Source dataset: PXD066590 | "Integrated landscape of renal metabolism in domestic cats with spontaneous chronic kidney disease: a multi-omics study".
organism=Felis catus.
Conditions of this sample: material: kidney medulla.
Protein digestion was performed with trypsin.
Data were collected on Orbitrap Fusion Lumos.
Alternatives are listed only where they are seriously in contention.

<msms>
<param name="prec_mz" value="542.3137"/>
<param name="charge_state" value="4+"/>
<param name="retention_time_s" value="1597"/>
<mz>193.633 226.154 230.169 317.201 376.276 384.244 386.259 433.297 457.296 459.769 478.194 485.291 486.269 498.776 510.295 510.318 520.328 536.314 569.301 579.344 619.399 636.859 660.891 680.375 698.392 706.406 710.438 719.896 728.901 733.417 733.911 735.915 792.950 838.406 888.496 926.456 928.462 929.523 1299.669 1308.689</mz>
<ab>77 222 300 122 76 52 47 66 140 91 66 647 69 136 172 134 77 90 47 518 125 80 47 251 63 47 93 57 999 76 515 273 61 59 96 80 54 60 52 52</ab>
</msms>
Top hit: SPAPK[+229.1629]PSDLRPGDVSGK[+229.1629] [almost certain, 99%]
Precursor error: +2.2 ppm | Matched intensity: 45% | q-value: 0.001 | Source protein: Caldesmon 1 (CALD1, A0ABI7WYJ1) | Protein positions: 756-772
Ions assigned: y1 376.276 | y2 433.297 | y3 520.328 | y4 619.399 | y7 888.496 | y9++ 579.344 | y10++ 636.859 | y11++ 680.375 | y12++ 728.901 | y12+++ 486.269 | b5 710.438 | y12-H2O++ 719.896 | int(PSDLR) 569.301 | cleaved tag 230.169